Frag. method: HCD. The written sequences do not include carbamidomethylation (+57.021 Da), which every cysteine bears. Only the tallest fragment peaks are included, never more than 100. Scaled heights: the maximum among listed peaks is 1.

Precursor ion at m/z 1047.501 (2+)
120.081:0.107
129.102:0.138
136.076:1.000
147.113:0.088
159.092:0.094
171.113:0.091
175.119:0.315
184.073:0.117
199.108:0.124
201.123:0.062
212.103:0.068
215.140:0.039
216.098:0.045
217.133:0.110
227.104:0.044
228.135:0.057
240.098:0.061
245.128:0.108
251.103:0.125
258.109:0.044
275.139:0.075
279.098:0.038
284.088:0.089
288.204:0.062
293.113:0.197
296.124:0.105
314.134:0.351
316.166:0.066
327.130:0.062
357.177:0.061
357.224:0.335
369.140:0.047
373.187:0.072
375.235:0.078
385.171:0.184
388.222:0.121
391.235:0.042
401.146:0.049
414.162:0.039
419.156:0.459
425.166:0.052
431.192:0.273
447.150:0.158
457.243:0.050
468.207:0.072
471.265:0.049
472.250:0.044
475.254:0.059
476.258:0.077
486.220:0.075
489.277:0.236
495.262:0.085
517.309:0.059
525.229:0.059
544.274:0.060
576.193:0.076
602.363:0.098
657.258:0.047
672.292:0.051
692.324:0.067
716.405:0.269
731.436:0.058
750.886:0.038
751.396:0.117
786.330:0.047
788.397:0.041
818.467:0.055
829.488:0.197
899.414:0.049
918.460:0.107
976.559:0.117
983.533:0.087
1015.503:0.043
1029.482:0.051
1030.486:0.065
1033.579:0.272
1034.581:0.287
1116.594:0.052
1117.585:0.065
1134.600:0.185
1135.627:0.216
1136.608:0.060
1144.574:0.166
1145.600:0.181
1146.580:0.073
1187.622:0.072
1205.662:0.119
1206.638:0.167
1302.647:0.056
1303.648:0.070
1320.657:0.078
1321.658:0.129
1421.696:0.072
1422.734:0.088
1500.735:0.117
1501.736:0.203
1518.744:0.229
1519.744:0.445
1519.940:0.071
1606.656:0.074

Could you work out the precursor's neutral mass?
2092.987 Da, the result of (m/z minus 1.00728) times 2.

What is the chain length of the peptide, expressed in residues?
19 residues in total.

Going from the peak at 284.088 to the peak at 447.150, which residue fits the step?
They sit 163.062 apart, and that matches tyrosine (Y) (residue mass 163.063).

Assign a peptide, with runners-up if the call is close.
1. (pyro)-QGDYEPTDATGFININSLR 99%

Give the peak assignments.
y1 at 175.12, y2 at 288.20, y3 at 375.24, y4 at 489.28, y5 at 602.36, y6 at 716.41, y7 at 829.49, y8 at 976.56, y9 at 1033.58, y11 at 1205.66, b3 at 284.09, b4 at 447.15, b5 at 576.19, y3-H2O at 357.22, y4-H2O at 471.27, y4-NH3 at 472.25, a4 at 419.16, internal PTD-H2O at 296.12, internal PTD at 314.13, internal PTDA at 385.17, internal PTDAT at 486.22, immonium F at 120.08, immonium Y at 136.08, y9 iso1 at 1034.58

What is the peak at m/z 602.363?
At m/z 602.363 the ion is y5, which denotes the last 5 residues (INSLR), charge 1+.